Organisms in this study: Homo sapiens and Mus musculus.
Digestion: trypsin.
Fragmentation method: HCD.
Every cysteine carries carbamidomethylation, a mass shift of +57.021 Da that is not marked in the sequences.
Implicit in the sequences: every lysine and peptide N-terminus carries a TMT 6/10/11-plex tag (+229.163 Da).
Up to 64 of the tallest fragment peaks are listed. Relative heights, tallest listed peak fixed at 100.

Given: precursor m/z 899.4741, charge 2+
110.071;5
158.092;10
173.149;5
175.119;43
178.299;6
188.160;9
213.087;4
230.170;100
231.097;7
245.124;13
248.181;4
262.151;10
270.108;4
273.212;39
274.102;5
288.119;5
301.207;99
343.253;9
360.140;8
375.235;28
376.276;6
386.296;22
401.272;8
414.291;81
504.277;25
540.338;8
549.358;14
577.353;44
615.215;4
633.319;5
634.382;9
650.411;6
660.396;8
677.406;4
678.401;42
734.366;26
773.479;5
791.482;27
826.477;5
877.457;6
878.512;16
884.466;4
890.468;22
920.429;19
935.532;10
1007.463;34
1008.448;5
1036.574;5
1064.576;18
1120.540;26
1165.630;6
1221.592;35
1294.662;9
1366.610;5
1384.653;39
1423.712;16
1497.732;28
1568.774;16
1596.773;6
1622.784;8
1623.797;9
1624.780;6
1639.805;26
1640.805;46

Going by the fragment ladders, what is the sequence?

The precursor sits at m/z 899.4741 with charge 2+, so the neutral mass is 1796.934 Da.

y ladder (C-terminus first), start = water + proton (19.018):
y1 175.119: +156.101 = R
y2 262.151: +87.032 = S
y3 375.235: +113.084 = L/I
y4 504.277: +129.042 = E
y5 633.319: +129.042 = E
y6 734.366: +101.047 = T
y ion 920.429: +186.063 = a gap (could be W, or A + D, or E + G, in either order)
y ion 1007.463: +87.034 = S
y ion 1120.540: +113.077 = L/I
y ion 1221.592: +101.052 = T
y ion 1384.653: +163.061 = Y
y ion 1497.732: +113.079 = L/I
Interval from the last y ion to the full peptide (MH+): 300.21 = A with the terminal +229.16

b fragments, read from the N-terminus, starting with one proton (1.007):
b1 301.207: +300.200 = A with the terminal +229.16
b2 414.291: +113.084 = L/I
b3 577.353: +163.062 = Y
b4 678.401: +101.048 = T
b5 791.482: +113.081 = L/I
b6 878.512: +87.030 = S
b7 935.532: +57.020 = G
b8 1064.576: +129.044 = E
b9 1165.630: +101.054 = T
b10 1294.662: +129.032 = E
b11 1423.712: +129.050 = E
Last b -> MH+ - H2O (whole peptide): 356.22 = an unassigned stretch

The matched peptide is ALYTLSGETEELSR, calculated mass 1796.936 Da. Telling L from I takes more than these masses.

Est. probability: 0.99
What each peak is:
158.092 y1-NH3
175.119 y1
213.087 internal ET-H2O
230.170 cleaved tag
231.097 internal ET
245.124 y2-NH3
262.151 y2
270.108 internal GET-H2O
273.212 a1
274.102 internal SGE
288.119 internal GET
301.207 b1
360.140 internal ETE
375.235 y3
386.296 a2
414.291 b2
504.277 y4
549.358 a3
577.353 b3
633.319 y5
660.396 b4-H2O
678.401 b4
734.366 y6
773.479 b5-H2O
791.482 b5
878.512 b6
890.468 p-H2O^2
920.429 y8
935.532 b7
1007.463 y9
1064.576 b8
1120.540 y10
1165.630 b9
1221.592 y11
1294.662 b10
1384.653 y12
1423.712 b11
1497.732 y13